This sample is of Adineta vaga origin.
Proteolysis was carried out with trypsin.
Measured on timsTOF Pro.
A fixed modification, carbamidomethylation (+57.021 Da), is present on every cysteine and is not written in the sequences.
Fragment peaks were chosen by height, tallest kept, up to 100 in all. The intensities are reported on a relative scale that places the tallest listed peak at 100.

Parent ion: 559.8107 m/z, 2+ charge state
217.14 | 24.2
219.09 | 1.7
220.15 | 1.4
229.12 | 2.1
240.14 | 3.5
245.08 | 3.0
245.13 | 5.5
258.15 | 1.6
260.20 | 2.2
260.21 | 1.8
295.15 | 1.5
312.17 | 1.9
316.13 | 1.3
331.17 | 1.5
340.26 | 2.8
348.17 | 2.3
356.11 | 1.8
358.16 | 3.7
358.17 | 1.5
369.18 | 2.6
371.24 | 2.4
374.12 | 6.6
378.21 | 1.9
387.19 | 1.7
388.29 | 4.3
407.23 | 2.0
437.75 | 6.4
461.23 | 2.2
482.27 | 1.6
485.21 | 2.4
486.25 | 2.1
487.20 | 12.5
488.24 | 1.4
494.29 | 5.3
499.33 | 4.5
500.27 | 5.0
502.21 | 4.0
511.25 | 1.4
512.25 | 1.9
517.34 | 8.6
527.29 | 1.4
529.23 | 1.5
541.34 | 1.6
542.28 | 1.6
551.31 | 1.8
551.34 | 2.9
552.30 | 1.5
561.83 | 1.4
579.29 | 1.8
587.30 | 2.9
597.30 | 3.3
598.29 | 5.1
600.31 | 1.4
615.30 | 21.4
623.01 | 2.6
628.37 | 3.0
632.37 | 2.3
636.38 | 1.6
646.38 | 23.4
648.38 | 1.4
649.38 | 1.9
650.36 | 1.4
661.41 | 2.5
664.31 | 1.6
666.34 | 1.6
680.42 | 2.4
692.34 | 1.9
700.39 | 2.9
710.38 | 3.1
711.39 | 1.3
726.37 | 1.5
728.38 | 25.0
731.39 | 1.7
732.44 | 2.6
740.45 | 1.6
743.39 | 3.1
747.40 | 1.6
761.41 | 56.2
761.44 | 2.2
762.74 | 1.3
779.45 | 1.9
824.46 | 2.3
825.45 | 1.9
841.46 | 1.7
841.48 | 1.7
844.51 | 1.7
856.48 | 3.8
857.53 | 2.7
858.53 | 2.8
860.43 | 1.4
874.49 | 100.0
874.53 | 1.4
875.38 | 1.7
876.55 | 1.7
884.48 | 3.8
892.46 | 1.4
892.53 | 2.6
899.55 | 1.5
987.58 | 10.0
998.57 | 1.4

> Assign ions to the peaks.
y2 +IK at 260.20, y3 +K at 388.29, y4 +E at 517.34, y5 +E at 646.38, y6 +D at 761.41, y7 +I at 874.49, y7(2+) at 437.75, y8 +I at 987.58, y8(2+) at 494.29, b2 +MI at 245.13, y4-H2O at 499.33, y5-H2O at 628.37, y6-H2O at 743.39, y7-H2O at 856.48, a2 at 217.14, ID internal at 229.12, EK-H2O internal at 240.14, EK internal at 258.15, DEE-H2O internal at 356.11, EEK-H2O internal at 369.18, DEE internal at 374.12, EEK internal at 387.19, IDEE internal at 487.20, EEKI internal at 500.27, DEEK internal at 502.21

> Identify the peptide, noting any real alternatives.
  MIIDEEKIK, 0.99

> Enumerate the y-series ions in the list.
y2, y3, y4, y5, y6, y7 and y8.

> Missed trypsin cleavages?
The sequence shows 1: after K7.